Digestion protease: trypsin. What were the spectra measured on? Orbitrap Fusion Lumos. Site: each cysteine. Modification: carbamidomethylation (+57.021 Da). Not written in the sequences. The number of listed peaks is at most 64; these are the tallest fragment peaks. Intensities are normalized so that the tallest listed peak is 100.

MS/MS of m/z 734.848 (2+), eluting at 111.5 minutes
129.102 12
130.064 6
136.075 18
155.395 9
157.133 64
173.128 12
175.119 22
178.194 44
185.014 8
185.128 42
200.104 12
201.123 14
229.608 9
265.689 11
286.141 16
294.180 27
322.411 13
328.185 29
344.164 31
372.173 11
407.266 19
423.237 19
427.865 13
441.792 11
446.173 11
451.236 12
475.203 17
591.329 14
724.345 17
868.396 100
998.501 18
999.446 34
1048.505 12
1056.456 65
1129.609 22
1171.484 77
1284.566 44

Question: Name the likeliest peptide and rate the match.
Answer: ALLDGMGSCLFER (99%)

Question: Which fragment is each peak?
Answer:
y1: 175.119
y5: 724.345
y7: 868.396
y8: 999.446
y9: 1056.456
y10: 1171.484
y11: 1284.566
b2: 185.128
a2: 157.133
int(LDG): 286.141

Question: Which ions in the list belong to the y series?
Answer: y1, y5, y7, y8, y9, y10 and y11.

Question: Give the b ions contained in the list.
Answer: b2.